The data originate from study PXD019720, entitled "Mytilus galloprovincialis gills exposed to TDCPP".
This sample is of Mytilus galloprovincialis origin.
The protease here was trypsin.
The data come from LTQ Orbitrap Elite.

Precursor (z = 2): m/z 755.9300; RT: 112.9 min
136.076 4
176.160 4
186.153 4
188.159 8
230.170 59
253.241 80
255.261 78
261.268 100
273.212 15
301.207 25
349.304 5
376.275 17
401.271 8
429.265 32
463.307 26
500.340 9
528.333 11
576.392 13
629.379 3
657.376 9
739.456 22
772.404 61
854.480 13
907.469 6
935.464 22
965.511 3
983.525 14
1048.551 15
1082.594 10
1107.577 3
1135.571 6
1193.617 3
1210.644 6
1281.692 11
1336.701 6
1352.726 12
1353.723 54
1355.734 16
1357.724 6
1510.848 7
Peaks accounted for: y1 376.275; y2 463.307; y3 576.392; y4 739.456; y5 854.480; y6 983.525; y7 1082.594; y8 1210.644; b1 301.207; b2 429.265; b3 528.333; b4 657.376; b5 772.404; b6 935.464; b7 1048.551; y6-H2O 965.511; y8-NH3 1193.617; a1 273.212; a2 401.271; a3 500.340; a4 629.379; a6 907.469; precursor 1510.848; imm. Y 136.076; cleaved tag 230.170
What it could be:
  [TMT6plex]-AQVEDYISK[TMT6plex]	99%
Modified residues: a TMT 6/10/11-plex tag on the N-terminus and a TMT 6/10/11-plex tag on K9 | Calculated monoisotopic mass: 1509.8445 Da | Precursor mass error: +0.7 ppm | Explained intensity: 51% | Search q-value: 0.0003 | Protein match: thioredoxin-disulfide reductase (NADPH) (MGAL_10B081828, A0A8B6BUY9) | Position in protein: 12-20 | Stretches of unproven order: none